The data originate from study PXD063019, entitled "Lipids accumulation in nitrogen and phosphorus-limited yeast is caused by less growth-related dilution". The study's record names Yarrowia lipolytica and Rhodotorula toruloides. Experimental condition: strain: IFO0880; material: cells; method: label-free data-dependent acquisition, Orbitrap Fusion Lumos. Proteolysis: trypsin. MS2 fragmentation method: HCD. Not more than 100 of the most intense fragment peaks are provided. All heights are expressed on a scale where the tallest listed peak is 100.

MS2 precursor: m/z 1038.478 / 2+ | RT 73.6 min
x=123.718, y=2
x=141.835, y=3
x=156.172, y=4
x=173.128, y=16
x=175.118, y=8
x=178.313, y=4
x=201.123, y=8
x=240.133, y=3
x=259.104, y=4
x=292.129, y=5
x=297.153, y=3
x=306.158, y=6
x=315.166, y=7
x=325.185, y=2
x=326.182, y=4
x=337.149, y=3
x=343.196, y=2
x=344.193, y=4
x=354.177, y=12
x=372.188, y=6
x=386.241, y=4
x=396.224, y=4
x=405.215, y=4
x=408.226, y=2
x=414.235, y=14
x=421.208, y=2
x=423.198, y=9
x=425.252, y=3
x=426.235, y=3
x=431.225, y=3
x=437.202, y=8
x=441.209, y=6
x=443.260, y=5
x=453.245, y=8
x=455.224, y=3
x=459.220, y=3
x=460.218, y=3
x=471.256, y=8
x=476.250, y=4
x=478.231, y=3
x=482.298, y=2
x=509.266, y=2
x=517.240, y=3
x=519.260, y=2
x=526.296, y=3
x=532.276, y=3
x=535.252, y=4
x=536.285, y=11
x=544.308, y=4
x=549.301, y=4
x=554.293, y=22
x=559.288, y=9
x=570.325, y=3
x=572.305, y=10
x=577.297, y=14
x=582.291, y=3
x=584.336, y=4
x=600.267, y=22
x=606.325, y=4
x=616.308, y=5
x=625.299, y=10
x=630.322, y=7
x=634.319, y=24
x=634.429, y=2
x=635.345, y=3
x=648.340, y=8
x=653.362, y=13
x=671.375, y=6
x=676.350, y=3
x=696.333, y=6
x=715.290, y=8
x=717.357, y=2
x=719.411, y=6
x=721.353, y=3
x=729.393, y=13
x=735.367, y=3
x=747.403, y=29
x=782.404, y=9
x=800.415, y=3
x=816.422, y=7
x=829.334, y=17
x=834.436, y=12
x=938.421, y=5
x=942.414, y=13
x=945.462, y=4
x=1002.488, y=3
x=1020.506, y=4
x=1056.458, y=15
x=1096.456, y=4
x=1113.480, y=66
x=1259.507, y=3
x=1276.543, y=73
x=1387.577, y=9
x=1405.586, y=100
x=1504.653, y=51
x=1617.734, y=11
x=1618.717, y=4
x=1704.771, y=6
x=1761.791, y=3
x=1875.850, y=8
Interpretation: TVGGGSLVEYGNLNDYMMR
Confidence: near certain
Elemental formula: C88H138N24O30S2 | Cleavages seen: 16 of 18 | Order not shown by the fragments: T1-V2
Peak assignments: y1 at 175.118, y2 at 306.158, y3 at 437.202, y4 at 600.267, y5 at 715.290, y6 at 829.334, y7 at 942.414, y8 at 1056.458, y9 at 1113.480, y10 at 1276.543, y11 at 1405.586, y12 at 1504.653, y13 at 1617.734, y14 at 1704.771, y15 at 1761.791, y17 at 1875.850, y17^2 at 938.421, b2 at 201.123, b4 at 315.166, b5 at 372.188, b6 at 459.220, b7 at 572.305, b8 at 671.375, b9 at 800.415, b11 at 1020.506, y9-NH3 at 1096.456, y10-NH3 at 1259.507, y11-H2O at 1387.577, b3-H2O at 240.133, b4-H2O at 297.153, b5-H2O at 354.177, b6-H2O at 441.209, b7-H2O at 554.293, b8-H2O at 653.362, b9-H2O at 782.404, b10-H2O at 945.462, b11-H2O at 1002.488, a2 at 173.128, a5 at 344.193, a6 at 431.225, a7 at 544.308, GGGS internal at 259.104